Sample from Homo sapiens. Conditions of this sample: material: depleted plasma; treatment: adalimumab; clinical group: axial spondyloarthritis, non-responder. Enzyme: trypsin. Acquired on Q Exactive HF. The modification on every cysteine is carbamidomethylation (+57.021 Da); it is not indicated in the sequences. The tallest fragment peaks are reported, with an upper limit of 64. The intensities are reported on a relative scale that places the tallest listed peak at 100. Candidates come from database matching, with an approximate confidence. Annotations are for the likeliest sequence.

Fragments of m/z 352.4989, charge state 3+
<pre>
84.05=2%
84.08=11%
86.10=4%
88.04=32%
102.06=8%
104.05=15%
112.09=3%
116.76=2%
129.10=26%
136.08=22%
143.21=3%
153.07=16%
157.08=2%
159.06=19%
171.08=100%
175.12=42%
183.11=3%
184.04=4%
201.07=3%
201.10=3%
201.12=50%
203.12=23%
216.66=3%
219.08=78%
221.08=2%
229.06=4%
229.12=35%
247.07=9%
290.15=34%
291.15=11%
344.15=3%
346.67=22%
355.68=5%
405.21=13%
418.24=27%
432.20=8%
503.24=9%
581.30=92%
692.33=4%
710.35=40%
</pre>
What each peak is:
84.05  imm E-H2O
84.08  imm K-NH3
88.04  a1
102.06  imm E
104.05  imm M
112.09  imm R-NH3
136.08  imm Y
175.12  y1
201.12  internal VE-CO
219.08  a2
229.06  b2-H2O
229.12  internal VE
247.07  b2
290.15  y2
291.15  y4++
346.67  y5-H2O++
355.68  y5++
405.21  y6++
418.24  y3
581.30  y4
692.33  y5-H2O
710.35  y5
ID: DMVEYKDR
Estimated probability: 99%
Calculated monoisotopic mass: 1054.4753 Da
Intensity explained: 70%
Backbone bonds with an ion: 6 of 7
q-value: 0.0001
Taxon: Homo sapiens
Residues the ladder does not order: D1-M2